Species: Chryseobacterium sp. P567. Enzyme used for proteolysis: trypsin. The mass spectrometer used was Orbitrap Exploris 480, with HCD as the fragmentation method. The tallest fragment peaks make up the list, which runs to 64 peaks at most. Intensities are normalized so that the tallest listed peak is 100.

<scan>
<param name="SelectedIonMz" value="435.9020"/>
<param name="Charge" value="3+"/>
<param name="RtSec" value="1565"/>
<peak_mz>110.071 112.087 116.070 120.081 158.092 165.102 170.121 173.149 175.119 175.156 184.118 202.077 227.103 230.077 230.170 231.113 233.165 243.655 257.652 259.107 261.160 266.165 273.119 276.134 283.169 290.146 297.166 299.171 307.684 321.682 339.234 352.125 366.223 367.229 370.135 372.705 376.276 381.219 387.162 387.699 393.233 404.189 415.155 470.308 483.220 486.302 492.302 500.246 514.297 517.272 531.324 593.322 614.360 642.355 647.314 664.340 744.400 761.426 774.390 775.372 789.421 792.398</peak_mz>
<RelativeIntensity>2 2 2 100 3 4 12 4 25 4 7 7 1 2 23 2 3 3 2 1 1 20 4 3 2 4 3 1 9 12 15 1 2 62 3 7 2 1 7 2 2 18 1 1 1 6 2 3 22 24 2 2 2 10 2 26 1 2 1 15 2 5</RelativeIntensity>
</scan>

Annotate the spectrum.
175.12 [y1+ +R] | 290.15 [y2+ +D] | 404.19 [y3+ +N] | 517.27 [y4+ +L] | 664.34 [y5+ +F] | 792.40 [y6+ +Q] | 367.23 [b1+ +[TMT6plex]-H] | 184.12 [b1++] | 514.30 [b2+ +F] | 257.65 [b2++] | 642.36 [b3+ +Q] | 321.68 [b3++] | 789.42 [b4+ +F] | 158.09 [y1-NH3+] | 273.12 [y2-NH3+] | 387.16 [y3-NH3+] | 500.25 [y4-NH3+] | 647.31 [y5-NH3+] | 774.39 [y6-H2O+] | 775.37 [y6-NH3+] | 387.70 [y6-H2O++] | 339.23 [a1+] | 486.30 [a2+] | 614.36 [a3+] | 761.43 [a4+] | 230.08 [ND internal] | 233.17 [FL-CO internal] | 261.16 [FL internal] | 276.13 [FQ internal] | 110.07 [immonium H] | 112.09 [immonium R-NH3] | 120.08 [immonium F] | 230.17 [intact tag]

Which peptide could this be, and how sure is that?
[TMT6plex]-HFQFLNDR 0.99